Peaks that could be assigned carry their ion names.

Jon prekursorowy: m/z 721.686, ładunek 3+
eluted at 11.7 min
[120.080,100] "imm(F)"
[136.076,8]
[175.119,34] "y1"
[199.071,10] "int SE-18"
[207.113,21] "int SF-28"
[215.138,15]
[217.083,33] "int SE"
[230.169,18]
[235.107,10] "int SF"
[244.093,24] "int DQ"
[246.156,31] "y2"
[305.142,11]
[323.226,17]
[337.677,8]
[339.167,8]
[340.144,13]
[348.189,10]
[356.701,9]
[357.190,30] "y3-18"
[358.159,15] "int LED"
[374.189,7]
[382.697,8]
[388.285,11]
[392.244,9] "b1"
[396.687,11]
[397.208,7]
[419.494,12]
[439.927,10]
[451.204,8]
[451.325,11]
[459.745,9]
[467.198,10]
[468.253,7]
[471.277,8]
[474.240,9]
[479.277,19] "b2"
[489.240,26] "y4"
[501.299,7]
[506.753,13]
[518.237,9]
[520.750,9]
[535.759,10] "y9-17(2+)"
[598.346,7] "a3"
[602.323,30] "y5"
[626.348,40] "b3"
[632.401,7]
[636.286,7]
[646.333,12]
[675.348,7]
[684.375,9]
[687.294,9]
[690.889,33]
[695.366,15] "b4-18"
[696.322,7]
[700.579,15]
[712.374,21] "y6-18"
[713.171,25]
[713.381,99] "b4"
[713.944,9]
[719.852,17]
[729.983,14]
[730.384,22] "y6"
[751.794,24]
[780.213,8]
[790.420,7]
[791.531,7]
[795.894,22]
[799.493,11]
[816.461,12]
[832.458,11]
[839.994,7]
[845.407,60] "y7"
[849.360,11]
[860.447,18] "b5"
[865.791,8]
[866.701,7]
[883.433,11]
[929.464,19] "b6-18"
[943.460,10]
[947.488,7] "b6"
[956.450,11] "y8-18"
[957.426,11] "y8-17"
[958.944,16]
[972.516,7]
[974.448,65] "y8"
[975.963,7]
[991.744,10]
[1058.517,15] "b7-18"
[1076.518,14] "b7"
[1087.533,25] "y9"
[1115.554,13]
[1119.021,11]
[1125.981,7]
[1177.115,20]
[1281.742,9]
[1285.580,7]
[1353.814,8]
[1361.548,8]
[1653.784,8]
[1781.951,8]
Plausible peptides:
- [+304.2071]-SSFSFSELEDQLNEAR: near certain, 99%
Modifications: a TMTpro tag on the N-terminus | Formula: C87[13C]7H144N22[15N]2O34 | Calculated mass: 2162.0452 Da | Explained intensity: 53% | Backbone bonds with an ion: 14 of 15 | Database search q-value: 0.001

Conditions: The sample material stems from Homo sapiens. Sample conditions: run type: fraction series; material: spinal cord tissue; extract: high-pH reversed-phase peptide fraction; fraction: 58. The proteins were cleaved with trypsin. Fragmentation: HCD; instrument: Orbitrap Astral.